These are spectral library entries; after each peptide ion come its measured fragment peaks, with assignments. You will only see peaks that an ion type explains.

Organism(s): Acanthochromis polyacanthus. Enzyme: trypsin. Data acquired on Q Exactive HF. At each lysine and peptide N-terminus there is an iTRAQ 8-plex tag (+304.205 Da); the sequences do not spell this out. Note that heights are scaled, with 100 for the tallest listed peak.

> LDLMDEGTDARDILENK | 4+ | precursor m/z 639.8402
102.055 = 27.3 <Imm-E>
104.053 = 49.4 <Imm-M>
217.081 = 8.2 <internal TD>
245.078 = 16.6 <internal DE>
247.073 = 11.5 <internal MD>
305.210 = 22.2 <tag ion>
343.170 = 5.0 <internal DAR>
418.294 = 22.2 <b1>
451.315 = 23.3 <y1>
533.320 = 100.0 <b2>
565.359 = 23.1 <y2>
618.405 = 5.7 <a3>
646.405 = 64.3 <b3>
694.405 = 10.2 <y3>
777.441 = 10.2 <b4>
892.466 = 17.1 <b5>
Probability: 99%